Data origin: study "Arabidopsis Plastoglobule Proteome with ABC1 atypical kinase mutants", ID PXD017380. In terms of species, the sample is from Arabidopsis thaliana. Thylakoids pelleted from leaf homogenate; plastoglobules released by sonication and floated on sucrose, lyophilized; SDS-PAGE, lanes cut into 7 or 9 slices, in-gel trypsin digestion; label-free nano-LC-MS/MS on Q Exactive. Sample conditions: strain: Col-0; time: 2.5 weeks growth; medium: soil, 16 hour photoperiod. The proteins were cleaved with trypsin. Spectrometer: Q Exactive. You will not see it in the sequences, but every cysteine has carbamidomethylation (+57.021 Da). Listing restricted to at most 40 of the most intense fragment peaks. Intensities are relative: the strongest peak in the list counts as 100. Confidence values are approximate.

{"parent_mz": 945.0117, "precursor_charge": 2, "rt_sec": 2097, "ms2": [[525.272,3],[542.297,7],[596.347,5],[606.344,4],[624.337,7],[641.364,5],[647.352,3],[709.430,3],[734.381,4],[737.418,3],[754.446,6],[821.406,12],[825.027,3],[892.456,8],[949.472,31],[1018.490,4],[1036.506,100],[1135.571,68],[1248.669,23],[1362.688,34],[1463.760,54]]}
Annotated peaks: y6+ = 647.352; y7+ = 734.381; y8+ = 821.406; y9+ = 892.456; y10+ = 949.472; y11+ = 1036.506; y12+ = 1135.571; y13+ = 1248.669; y14+ = 1362.688; y15+ = 1463.760; b7+ = 641.364; b8+ = 754.446; y5-H2O+ = 542.297; y11-H2O+ = 1018.490; b7-NH3+ = 624.337; b8-NH3+ = 737.418
Interpretation: LVGGVTNLVSGASSSTVANR (very strong, 99%)
PTMs: none
Chemical formula: C78H137N25O29
Calculated mass: 1888.0014 Da
Share of listed intensity explained: 95%
Cleavages seen: 10 of 19
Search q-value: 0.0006
Observed mass: 1888.009 Da
Residues the ladder does not order: L1-V5, S15-R20